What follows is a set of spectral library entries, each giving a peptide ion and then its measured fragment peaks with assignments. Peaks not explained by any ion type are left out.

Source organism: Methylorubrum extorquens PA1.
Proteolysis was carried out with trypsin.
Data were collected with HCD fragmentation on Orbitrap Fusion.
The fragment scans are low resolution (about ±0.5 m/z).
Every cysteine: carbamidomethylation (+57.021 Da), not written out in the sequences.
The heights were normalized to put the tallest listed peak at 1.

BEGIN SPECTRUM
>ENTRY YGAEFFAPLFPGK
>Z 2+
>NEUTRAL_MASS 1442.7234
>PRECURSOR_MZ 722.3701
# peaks
[120.18,0.161] F immonium
[221.12,0.328] b2
[292.16,0.199] b3
[301.16,1.000] y3
[658.49,0.357] y6
[729.42,0.144] y7
[876.52,0.339] y8
[1023.62,0.150] y9
END SPECTRUM
How sure: 99%

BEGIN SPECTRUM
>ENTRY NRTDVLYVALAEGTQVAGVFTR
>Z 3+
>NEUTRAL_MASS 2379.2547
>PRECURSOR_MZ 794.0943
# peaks
[120.17,0.186] F immonium
[136.09,0.220] Y immonium
[175.15,0.229] y1
[423.21,0.690] y3
[481.32,0.706] b8++
[516.95,1.000] b9++
[573.37,0.219] b10++
[579.33,0.502] y5
[580.26,0.247] y5 isotope
[586.25,0.207] b5
[650.46,0.489] y6
[651.39,0.257] y6 isotope
[699.40,0.468] b6
[749.44,0.497] y7
[862.48,0.499] b7
[863.54,0.205] b7 isotope
[1035.67,0.195] y10
END SPECTRUM
How sure: 99%

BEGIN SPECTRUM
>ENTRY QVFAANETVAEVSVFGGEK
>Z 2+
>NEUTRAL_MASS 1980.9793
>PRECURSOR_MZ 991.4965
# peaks
[120.27,0.323] F immonium
[200.17,1.000] a2
[210.17,0.271] b2-H2O
[228.21,0.711] b2
[357.25,0.267] b3-H2O
[358.13,0.547] b3-NH3
[375.26,0.176] b3
[390.31,0.345] y4
[429.17,0.424] b4-NH3
[537.21,0.538] y5
[614.40,0.216] b6-NH3
[723.31,0.548] y7
[742.22,0.286] b7-H2O
[822.55,0.172] y8
[951.40,0.162] y9
[1022.57,0.709] y10
[1023.61,0.246] y10 isotope
[1121.53,0.208] y11
[1143.50,0.188] b11-NH3
[1222.74,0.389] y12
[1536.79,0.252] y15
END SPECTRUM
How sure: 99%